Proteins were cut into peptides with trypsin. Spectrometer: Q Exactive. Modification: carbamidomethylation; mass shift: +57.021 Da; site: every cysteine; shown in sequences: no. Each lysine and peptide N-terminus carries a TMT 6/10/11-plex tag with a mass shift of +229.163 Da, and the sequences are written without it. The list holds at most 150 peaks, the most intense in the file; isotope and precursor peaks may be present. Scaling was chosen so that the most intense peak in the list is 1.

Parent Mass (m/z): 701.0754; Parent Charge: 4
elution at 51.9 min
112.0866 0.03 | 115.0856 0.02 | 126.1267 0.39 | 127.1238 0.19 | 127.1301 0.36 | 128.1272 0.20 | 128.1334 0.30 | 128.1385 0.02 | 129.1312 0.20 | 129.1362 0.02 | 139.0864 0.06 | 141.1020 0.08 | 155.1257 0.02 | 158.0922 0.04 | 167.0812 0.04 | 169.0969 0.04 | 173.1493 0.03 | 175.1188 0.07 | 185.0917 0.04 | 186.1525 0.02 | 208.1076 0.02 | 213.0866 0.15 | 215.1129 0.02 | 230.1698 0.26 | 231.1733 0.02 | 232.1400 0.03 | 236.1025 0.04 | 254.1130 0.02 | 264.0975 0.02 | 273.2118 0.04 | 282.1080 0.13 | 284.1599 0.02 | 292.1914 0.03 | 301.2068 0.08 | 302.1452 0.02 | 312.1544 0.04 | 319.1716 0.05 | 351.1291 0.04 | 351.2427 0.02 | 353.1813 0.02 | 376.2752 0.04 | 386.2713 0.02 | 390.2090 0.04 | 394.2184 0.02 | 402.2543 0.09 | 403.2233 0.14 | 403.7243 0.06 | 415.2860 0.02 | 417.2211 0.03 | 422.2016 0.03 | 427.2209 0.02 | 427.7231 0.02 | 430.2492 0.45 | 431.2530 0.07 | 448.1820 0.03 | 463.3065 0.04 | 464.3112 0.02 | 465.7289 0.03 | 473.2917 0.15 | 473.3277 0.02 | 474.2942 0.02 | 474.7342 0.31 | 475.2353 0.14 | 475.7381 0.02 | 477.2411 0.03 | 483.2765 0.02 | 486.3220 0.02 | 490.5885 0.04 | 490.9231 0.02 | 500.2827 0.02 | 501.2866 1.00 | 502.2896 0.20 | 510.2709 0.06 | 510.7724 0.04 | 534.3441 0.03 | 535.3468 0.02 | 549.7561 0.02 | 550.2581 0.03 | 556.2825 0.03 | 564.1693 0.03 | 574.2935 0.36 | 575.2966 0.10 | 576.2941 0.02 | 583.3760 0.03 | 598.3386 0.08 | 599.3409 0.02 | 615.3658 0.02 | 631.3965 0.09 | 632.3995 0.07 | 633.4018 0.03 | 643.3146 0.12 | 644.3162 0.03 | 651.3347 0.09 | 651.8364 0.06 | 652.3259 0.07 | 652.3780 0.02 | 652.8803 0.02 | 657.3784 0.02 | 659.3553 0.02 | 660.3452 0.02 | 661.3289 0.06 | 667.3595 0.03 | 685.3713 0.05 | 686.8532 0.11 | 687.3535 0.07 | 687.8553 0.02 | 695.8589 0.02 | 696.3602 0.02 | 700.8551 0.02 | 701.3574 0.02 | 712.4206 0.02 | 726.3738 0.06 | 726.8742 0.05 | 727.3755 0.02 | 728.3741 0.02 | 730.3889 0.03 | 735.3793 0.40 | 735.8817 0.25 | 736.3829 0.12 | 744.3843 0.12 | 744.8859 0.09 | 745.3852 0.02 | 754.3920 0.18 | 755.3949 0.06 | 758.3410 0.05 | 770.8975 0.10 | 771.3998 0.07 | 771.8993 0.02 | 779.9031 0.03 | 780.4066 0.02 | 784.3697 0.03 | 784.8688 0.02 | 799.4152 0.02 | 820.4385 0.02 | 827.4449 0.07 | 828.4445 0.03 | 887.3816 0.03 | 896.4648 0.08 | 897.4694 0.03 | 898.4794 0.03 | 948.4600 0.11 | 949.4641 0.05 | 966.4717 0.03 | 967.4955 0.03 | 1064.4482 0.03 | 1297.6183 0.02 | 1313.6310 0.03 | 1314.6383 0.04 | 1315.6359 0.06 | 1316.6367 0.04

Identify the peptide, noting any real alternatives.
AEAPSS[Phospho]PDVAPAGKEDS[Phospho]PSASGR
Est. probability: 0.98
Lower-ranked matches: n/a

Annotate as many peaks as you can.
immonium R-NH3 = 112.0866 | tag reporter = 126.1267 | tag reporter = 127.1238 | tag reporter = 127.1301 | tag reporter = 128.1272 | tag reporter = 128.1334 | tag reporter = 128.1385 | tag reporter = 129.1312 | tag reporter = 129.1362 | int(AP-CO) = 141.1020 | y1-NH3 = 158.0922 | int(PS-H2O) = 167.0812 | int(AP) = 169.0969 | y1 = 175.1188 | int(PS) = 185.0917 | int(PD) = 213.0866 | y2-NH3 = 215.1129 | tag ion = 230.1698 | tag ion 13C = 231.1733 | y2 = 232.1400 | a1 = 273.2118 | b1 = 301.2068 | y3-NH3 = 302.1452 | int(PDV) = 312.1544 | y3 = 319.1716 | y4 = 390.2090 | a2 = 402.2543 | int(GK) = 415.2860 | b2 = 430.2492 | b2 13C = 431.2530 | a3 = 473.2917 | a3 13C = 474.2942 | y5 = 477.2411 | b3-H2O = 483.2765 | int(AGK) = 486.3220 | b3 = 501.2866 | b3 13C = 502.2896 | y6-H2O = 556.2825 | int(PSS[Phospho]PD) = 564.1693 | y6 = 574.2935 | y6 13C = 575.2966 | int(PAGK) = 583.3760 | b4 = 598.3386 | b4 13C = 599.3409 | int(AGKE) = 615.3658 | y7-H3PO4 = 643.3146 | y7-H3PO4 13C = 644.3162 | y11-H3PO4 2+ = 651.3347 | y11-H3PO4 2+ 13C = 651.8364 | a5 = 657.3784 | int(GKED) = 659.3553 | b5-H2O = 667.3595 | b5 = 685.3713 | y12-H3PO4 2+ = 686.8532 | y12-H3PO4 2+ 13C = 687.3535 | y12-H3PO4 2+ 13C2 = 687.8553 | int(PAGKE) = 712.4206 | y13-H3PO4 2+ = 735.3793 | y13-H3PO4 2+ 13C = 735.8817 | y13-H3PO4 2+ 13C2 = 736.3829 | b6-H3PO4 = 754.3920 | b6-H3PO4 13C = 755.3949 | y8-H3PO4 = 758.3410 | y14-H3PO4 2+ = 770.8975 | y14-H3PO4 2+ 13C = 771.3998 | y14-H3PO4 2+ 13C2 = 771.8993 | y13 2+ = 784.3697 | y13 2+ 13C = 784.8688 | y15-H3PO4 2+ = 820.4385 | int(PAGKED) = 827.4449 | int(PAGKED) 13C = 828.4445 | y9-H3PO4 = 887.3816 | b8-H3PO4 = 966.4717 | b8 = 1064.4482

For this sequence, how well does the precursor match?
The theoretical m/z is 701.0754, which gives an error of +0.1 ppm.

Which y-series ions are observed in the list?
y1, y2, y3, y4, y5, y6 and y13.

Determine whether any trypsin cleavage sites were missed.
Cleavage did not occur after K14; the total is 1.

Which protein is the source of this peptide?
PHD and RING finger domain-containing protein 1 (PHRF1, Q9P1Y6), residues 1355 to 1377.